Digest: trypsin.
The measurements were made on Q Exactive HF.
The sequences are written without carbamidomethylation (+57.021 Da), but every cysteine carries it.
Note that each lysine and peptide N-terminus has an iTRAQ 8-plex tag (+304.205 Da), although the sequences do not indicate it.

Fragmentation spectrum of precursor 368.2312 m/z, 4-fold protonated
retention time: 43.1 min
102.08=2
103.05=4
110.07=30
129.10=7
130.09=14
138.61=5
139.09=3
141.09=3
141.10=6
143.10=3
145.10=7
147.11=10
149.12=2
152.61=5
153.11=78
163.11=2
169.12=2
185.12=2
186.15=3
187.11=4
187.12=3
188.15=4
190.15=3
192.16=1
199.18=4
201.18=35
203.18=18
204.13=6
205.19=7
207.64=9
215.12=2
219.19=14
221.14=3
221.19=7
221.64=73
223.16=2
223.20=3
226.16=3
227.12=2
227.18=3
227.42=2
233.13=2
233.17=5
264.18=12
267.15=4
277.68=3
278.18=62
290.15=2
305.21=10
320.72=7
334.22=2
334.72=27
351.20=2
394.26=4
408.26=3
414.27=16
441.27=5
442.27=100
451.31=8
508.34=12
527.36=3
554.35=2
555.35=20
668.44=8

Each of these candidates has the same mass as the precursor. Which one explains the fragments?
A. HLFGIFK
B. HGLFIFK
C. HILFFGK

Choice C (HILFFGK).

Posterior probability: 0.95
Marked peaks: 442.27: b1; 221.64: b1(2+); 278.18: b2(2+); 110.07: imm(H); 334.72: b3(2+); 555.35: b2; 414.27: a1; 508.34: y2; 305.21: whole tag; 451.31: y1; 668.44: b3; 199.18: int(IL-CO); 527.36: a2; 408.26: b4(2+); 227.18: int(IL); 226.16: y1(2+)